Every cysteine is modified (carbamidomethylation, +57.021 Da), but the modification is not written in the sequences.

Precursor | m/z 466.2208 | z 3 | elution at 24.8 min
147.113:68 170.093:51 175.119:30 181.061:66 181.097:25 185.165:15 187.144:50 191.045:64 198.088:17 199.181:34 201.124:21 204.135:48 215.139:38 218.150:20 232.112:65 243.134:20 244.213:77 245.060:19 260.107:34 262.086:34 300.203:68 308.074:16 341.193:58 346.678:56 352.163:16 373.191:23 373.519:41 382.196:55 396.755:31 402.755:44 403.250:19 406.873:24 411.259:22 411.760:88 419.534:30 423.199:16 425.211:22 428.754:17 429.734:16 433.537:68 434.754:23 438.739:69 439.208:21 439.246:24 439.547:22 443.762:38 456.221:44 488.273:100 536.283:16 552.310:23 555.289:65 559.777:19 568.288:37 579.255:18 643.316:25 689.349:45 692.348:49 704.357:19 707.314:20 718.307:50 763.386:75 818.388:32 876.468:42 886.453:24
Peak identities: 147.11 -> y1, 198.09 -> b2-CH4SO, 204.14 -> y2, 245.06 -> b2-NH3, 262.09 -> b2, 341.19 -> y3, 346.68 -> y6(2+), 352.16 -> internal HVD, 373.19 -> y7-H2O(2+), 382.20 -> y7(2+), 423.20 -> internal AHVD, 429.73 -> y8-H2O(2+), 438.74 -> y8(2+), 456.22 -> y4, 488.27 -> y9(2+), 555.29 -> y5, 559.78 -> y10-NH3(2+), 568.29 -> y10(2+), 692.35 -> y6, 763.39 -> y7, 876.47 -> y8
Best hit: NM(+15.99)CVIAHVDHGK, confident, 99%
Mods: oxidation on M2; Formula: C57H93N19O18S2; Calculated mass: 1395.6387 Da; Precursor error: +1.3 ppm; Order not fixed by the main ion series: N1-M2

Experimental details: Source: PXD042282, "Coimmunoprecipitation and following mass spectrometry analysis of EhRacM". The sample originates from Entamoeba histolytica HM-1:IMSS. Experimental condition: strain: HM-1:IMSS; material: trophozoites; genotype: empty vector (pEhEx-HA mock); treatment: DSP crosslinking; medium: BIS medium; extract: anti-HA co-immunoprecipitation eluate. Protease for the digest: trypsin. Mass spectrometer used: Orbitrap Fusion Lumos.